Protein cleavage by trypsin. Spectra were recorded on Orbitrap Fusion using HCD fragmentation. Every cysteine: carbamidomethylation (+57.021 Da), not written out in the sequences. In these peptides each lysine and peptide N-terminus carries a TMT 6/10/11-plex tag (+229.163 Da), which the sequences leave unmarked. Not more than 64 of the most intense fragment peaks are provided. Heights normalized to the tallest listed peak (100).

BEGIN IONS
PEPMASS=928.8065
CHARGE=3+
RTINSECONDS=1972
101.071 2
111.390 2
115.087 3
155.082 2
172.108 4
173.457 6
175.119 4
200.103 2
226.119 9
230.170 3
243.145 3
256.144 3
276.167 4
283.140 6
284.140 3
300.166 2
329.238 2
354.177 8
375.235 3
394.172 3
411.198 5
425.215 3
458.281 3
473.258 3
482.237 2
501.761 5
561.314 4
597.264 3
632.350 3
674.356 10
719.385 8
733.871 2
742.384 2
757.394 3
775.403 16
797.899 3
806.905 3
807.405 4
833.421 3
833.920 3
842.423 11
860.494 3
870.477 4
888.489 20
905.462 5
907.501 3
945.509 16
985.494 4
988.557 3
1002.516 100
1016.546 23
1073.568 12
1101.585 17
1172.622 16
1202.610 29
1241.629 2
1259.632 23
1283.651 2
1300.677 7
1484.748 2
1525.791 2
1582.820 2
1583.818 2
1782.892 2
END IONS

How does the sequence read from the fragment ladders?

The 3+ precursor ion, m/z 928.8065, has neutral mass 2783.398 Da.

y ladder (C-terminus first), start = water + proton (19.018):
y1 175.119: +156.101 = R
y2 276.167: +101.048 = T
y3 375.235: +99.068 = V
y4 561.314: +186.079 = W
y5 632.350: +71.036 = A
y6 719.385: +87.035 = S
y7 905.462: +186.077 = W
y8 1002.516: +97.054 = P
y9 1101.585: +99.069 = V
y10 1172.622: +71.037 = A
y11 1300.677: +128.055 = Q
y13 1525.791: +225.114 = perhaps P + Q (order unknown)
y14 1582.820: +57.029 = G
Mass difference, last y ion to MH+: 1201.58 = a stretch that the mass alone does not identify

b series, reading in from the N-terminus, initial value a proton (1.007):
b1 329.238: +328.231 = V with the terminal +229.16
b2 458.281: +129.043 = E
b4 674.356: +216.075 = perhaps D + T, or E + S (order unknown)
b5 775.403: +101.047 = T
b6 888.489: +113.086 = L/I
b7 945.509: +57.020 = G
b8 1016.546: +71.037 = A
b9 1073.568: +57.022 = G
b10 1202.610: +129.042 = E
b11 1259.632: +57.022 = G
b13 1484.748: +225.116 = perhaps P + Q (order unknown)

These singly charged ions give only part of the sequence: VE[216.075 Da]TLGAGEG[225.116 Da]QAVPWSAWVTR. L stands for leucine or isoleucine, which have the same mass.

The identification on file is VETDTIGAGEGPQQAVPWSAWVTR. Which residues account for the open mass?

- TD: calculated 216.075, observed 216.075
- PQ: calculated 225.111, observed 225.116
Peptide mass: 2783.408 Da (calculated).

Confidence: 99%
Peak identities: 1002.516 = y8, 1202.610 = b10, 1259.632 = b11, 1016.546 = b8, 888.489 = b6, 1101.585 = y9, 945.509 = b7, 1172.622 = y10, 775.403 = b5, 1073.568 = b9, 674.356 = b4, 226.119 = internal PQ, 719.385 = y6, 354.177 = internal PQQ, 1300.677 = y11, 283.140 = internal GPQ, 411.198 = internal GPQQ, 501.761 = y8++, 905.462 = y7, 175.119 = y1, 870.477 = b6-H2O, 172.108 = internal QA-CO, 985.494 = y8-NH3, 561.314 = y4, 276.167 = y2, 230.170 = whole tag, 425.215 = internal PQQA, 284.140 = internal PW, 757.394 = b5-H2O, 375.235 = y3, 860.494 = a6, 256.144 = internal PW-CO, 988.557 = a8, 632.350 = y5, 458.281 = b2, 101.071 = immonium Q, 1241.629 = b11-H2O, 155.082 = internal GP, 329.238 = b1, 1525.791 = y13, 1484.748 = b13, 1583.818 = y14 13C, 1782.892 = b16, 1283.651 = y11-NH3, 1582.820 = y14, 200.103 = internal QA